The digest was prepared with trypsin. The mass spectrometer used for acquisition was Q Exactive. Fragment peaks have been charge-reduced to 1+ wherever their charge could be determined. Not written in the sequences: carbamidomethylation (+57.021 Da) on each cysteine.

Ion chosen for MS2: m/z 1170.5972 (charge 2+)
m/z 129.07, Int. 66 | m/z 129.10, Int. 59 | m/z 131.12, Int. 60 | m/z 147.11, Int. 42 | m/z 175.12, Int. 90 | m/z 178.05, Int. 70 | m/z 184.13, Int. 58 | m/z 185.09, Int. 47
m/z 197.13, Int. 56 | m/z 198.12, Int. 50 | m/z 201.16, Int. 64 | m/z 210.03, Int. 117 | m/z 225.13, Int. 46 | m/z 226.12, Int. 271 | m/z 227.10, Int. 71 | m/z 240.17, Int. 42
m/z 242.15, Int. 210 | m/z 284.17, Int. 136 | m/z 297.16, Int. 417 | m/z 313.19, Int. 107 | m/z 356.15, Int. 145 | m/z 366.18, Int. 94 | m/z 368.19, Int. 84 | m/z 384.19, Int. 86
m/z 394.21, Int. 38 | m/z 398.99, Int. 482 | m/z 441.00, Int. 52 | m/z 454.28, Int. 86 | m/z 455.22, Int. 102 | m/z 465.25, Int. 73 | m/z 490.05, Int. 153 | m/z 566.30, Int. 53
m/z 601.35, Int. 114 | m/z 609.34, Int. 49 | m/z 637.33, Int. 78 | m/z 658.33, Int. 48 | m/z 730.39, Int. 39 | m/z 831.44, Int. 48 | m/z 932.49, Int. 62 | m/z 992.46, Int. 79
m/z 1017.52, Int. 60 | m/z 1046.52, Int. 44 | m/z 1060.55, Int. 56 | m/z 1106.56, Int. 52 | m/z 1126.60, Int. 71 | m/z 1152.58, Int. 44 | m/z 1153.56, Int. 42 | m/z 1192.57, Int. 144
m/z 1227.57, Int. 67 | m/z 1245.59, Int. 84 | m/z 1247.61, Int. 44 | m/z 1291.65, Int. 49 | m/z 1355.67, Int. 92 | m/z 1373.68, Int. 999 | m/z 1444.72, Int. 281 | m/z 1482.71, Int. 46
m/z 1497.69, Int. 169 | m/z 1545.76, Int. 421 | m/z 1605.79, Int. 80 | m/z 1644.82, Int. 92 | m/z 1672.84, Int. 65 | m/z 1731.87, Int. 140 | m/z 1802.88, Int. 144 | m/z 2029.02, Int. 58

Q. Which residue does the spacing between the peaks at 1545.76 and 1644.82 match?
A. The distance between the peaks is 99.06, which fits the residue mass of valine (V), 99.07.

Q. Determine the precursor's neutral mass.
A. It comes to 2339.180 Da, via (m/z − 1.00728) × 2.

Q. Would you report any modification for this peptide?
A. No, nothing to report.

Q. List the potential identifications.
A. LQAPQASVTAPSEQTTEFGIHK
Confidence in the match: 0.99

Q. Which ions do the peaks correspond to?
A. 129.10 y1-H2O, 147.11 y1, 185.09 PS internal, 198.12 PQ-CO internal, 225.13 b2-NH3, 226.12 PQ internal, 242.15 b2, 284.17 y2, 297.16 QAP internal, 313.19 b3, 368.19 APQA internal, 384.19 PQAS internal, 454.28 y4, 601.35 y5, 609.34 b6, 730.39 y6, 831.44 y7, 932.49 y8, 1060.55 y9, 1355.67 y12-H2O, 1373.68 y12, 1444.72 y13, 1545.76 y14, 1644.82 y15, 1731.87 y16, 1802.88 y17

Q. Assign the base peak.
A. At m/z 1373.68: y12, corresponding to the last 12 residues (PSEQTTEFGIHK), charge 1+.

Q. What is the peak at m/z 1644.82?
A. At m/z 1644.82 the ion is y15, which denotes the last 15 residues (VTAPSEQTTEFGIHK), charge 1+.